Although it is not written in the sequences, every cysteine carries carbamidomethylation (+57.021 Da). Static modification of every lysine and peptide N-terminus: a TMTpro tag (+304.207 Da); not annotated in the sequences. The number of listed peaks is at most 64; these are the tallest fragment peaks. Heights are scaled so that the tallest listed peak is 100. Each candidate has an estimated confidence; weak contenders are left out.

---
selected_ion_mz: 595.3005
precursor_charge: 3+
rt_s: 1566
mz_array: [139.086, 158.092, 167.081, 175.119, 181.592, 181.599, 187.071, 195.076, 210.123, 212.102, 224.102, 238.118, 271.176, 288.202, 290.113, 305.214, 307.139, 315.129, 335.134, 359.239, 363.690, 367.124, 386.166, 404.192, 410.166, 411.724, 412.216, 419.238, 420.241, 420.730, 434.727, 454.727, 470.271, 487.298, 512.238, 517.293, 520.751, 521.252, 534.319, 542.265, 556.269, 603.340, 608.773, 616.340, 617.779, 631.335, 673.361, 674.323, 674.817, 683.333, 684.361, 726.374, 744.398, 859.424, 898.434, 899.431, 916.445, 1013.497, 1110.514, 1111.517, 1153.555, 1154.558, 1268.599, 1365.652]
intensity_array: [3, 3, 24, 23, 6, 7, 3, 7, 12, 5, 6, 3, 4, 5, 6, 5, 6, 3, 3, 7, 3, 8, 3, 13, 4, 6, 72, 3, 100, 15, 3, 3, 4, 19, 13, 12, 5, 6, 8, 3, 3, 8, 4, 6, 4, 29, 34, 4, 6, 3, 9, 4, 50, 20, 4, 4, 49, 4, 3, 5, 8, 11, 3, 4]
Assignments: 175.119 is y1+ +R, 288.202 is y2+ +I, 359.239 is y3+ +A, 487.298 is y4+ +Q, 616.340 is y5+ +E, 673.361 is y6+ +G, 744.398 is y7+ +A, 859.424 is y8+ +D, 916.445 is y9+ +G, 1013.497 is y10+ +P, 1153.555 is y12+ +AS[Dehydrated], 420.241 is b1+ +D, 517.293 is b2+ +P, 631.335 is b3+ +N, 158.092 is y1-NH3+, 271.176 is y2-NH3+, 470.271 is y4-NH3+, 898.434 is y9-H2O+, 674.323 is y14-NH3++, 684.361 is b4-H2O+, 603.340 is a3+, 139.086 is int(S[Dehydrated]P-CO), 167.081 is int(S[Dehydrated]P), 187.071 is int(DA), 212.102 is int(PN), 224.102 is int(S[Dehydrated]PG), 238.118 is int(AS[Dehydrated]P), 315.129 is int(GEQ), 386.166 is int(AGEQ), 305.214 is whole tag
Proposed peptide: DPNAS[Dehydrated]PGDAGEQAIR - possible, 55%; or something else - possible, 45%

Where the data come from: The sample was obtained from Mus musculus. Sample conditions: strain: Collaborative Cross strains (mixed in multiplex); material: heart; treatment: fasted 6 hours; extract: Fe-NTA phosphopeptide enrichment; multiplexed samples: male and female mice of 58 Collaborative Cross strains plus pooled reference. Digestion: trypsin. Fragmentation was carried out by HCD.